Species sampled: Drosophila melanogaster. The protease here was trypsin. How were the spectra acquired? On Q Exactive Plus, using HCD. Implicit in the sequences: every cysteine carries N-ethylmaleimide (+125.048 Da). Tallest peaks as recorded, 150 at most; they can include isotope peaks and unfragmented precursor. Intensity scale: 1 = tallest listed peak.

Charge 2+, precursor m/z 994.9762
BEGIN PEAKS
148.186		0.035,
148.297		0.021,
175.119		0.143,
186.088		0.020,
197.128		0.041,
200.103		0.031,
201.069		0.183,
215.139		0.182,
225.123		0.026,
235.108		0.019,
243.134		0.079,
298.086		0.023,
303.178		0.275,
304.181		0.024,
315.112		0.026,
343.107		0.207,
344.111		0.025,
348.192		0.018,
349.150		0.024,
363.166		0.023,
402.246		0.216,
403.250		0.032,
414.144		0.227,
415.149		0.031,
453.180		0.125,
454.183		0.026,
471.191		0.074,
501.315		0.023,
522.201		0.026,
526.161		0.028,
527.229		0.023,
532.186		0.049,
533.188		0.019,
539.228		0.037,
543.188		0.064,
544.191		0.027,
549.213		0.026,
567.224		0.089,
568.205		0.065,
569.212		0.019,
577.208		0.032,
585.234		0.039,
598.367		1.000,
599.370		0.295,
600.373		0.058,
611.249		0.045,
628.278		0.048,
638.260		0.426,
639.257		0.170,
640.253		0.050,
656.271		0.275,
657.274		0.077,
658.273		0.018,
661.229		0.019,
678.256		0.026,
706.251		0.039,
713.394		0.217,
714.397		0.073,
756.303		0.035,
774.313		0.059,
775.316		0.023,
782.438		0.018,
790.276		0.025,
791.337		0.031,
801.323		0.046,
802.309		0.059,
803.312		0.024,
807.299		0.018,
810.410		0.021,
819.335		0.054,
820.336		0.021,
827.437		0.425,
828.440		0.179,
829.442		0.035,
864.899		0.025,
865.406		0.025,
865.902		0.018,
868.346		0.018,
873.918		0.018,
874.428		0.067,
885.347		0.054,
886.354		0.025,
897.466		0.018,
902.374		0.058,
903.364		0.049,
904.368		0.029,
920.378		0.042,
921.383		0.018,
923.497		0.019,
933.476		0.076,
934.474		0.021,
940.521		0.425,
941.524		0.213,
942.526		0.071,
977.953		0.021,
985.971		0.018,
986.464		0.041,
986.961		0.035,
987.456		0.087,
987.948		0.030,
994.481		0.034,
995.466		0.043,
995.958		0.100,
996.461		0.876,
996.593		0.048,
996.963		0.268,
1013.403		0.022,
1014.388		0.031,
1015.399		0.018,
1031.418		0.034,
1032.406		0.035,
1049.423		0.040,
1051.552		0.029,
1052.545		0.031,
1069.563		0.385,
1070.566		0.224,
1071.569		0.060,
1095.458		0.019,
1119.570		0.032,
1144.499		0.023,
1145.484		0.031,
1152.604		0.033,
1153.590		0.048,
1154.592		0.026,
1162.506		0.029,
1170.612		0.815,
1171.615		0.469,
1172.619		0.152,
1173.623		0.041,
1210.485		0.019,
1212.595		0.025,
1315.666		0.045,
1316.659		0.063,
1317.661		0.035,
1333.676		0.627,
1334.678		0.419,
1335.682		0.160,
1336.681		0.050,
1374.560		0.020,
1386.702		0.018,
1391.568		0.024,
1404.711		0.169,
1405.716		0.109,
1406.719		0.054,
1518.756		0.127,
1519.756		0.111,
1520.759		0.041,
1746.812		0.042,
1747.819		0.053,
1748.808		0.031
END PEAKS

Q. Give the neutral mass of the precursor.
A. Using (m/z − 1.00728) × 2, the mass is 1987.938 Da.

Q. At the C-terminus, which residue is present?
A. R, arginine.

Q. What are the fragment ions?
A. [(175.119, "y(1)"), (303.178, "y(2)"), (402.246, "y(3)"), (501.315, "y(4)"), (598.367, "y(5)"), (713.394, "y(6)"), (827.437, "y(7)"), (940.521, "y(8)"), (1069.563, "y(9)"), (1170.612, "y(10)"), (1333.676, "y(11)"), (1404.711, "y(12)"), (1518.756, "y(13)"), (1746.812, "y(14)"), (243.134, "b(2)"), (471.191, "b(3)"), (585.234, "b(4)"), (656.271, "b(5)"), (819.335, "b(6)"), (920.378, "b(7)"), (1049.423, "b(8)"), (1162.506, "b(9)"), (1391.568, "b(11)"), (810.410, "y(7)-17"), (923.497, "y(8)-17"), (1051.552, "y(9)-18"), (1052.545, "y(9)-17"), (1152.604, "y(10)-18"), (1153.590, "y(10)-17"), (1315.666, "y(11)-18"), (1316.659, "y(11)-17"), (1386.702, "y(12)-18"), (864.899, "y(14)-18^2+"), (225.123, "b(2)-18"), (453.180, "b(3)-18"), (567.224, "b(4)-18"), (568.205, "b(4)-17"), (638.260, "b(5)-18"), (801.323, "b(6)-18"), (802.309, "b(6)-17"), (902.374, "b(7)-18"), (1031.418, "b(8)-18"), (1032.406, "b(8)-17"), (1144.499, "b(9)-18"), (1145.484, "b(9)-17"), (1374.560, "b(11)-17"), (215.139, "a(2)"), (628.278, "a(5)"), (791.337, "a(6)"), (985.971, "prec-18^2+"), (986.464, "prec-17^2+"), (186.088, "int(NA)"), (197.128, "int(PV)"), (235.108, "int(AY)"), (315.112, "int(CN-28)"), (343.107, "int(CN)"), (349.150, "int(NAY)"), (414.144, "int(CNA)"), (527.229, "int(ICNA)"), (577.208, "int(CNAY)"), (304.181, "y(2) iso1"), (344.111, "int(CN) iso1"), (403.250, "y(3) iso1"), (415.149, "int(CNA) iso1"), (454.183, "b(3)-18 iso1"), (569.212, "b(4)-17 iso1"), (599.370, "y(5) iso1"), (600.373, "y(5) iso2"), (657.274, "b(5) iso1"), (658.273, "b(5) iso2"), (714.397, "y(6) iso1"), (803.312, "b(6)-17 iso1"), (820.336, "b(6) iso1"), (828.440, "y(7) iso1"), (829.442, "y(7) iso2"), (865.406, "y(14)-18^2+ iso1"), (865.902, "y(14)-18^2+ iso2"), (921.383, "b(7) iso1"), (941.524, "y(8) iso1"), (942.526, "y(8) iso2"), (986.961, "prec-17^2+ iso1"), (1070.566, "y(9) iso1"), (1071.569, "y(9) iso2"), (1154.592, "y(10)-17 iso1"), (1171.615, "y(10) iso1"), (1172.619, "y(10) iso2"), (1173.623, "y(10) iso3"), (1317.661, "y(11)-17 iso1"), (1334.678, "y(11) iso1"), (1335.682, "y(11) iso2"), (1336.681, "y(11) iso3"), (1405.716, "y(12) iso1"), (1406.719, "y(12) iso2"), (1519.756, "y(13) iso1"), (1520.759, "y(13) iso2"), (1747.819, "y(14) iso1"), (1748.808, "y(14) iso2")]

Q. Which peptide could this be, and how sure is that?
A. EICNAYTELNDPVVQR
Probability: 0.99

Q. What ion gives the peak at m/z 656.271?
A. The peak at m/z 656.271 comes from b(5), that is, the first 5 residues (EICNA), charge 1+.

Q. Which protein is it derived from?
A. Lysine--tRNA ligase (Aats-lys-RC, G7H7Z0), residues 510 to 525 (shared; other genes: 1).

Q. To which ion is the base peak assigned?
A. The peak at m/z 598.367 is y(5): the last 5 residues (PVVQR), charge 1+.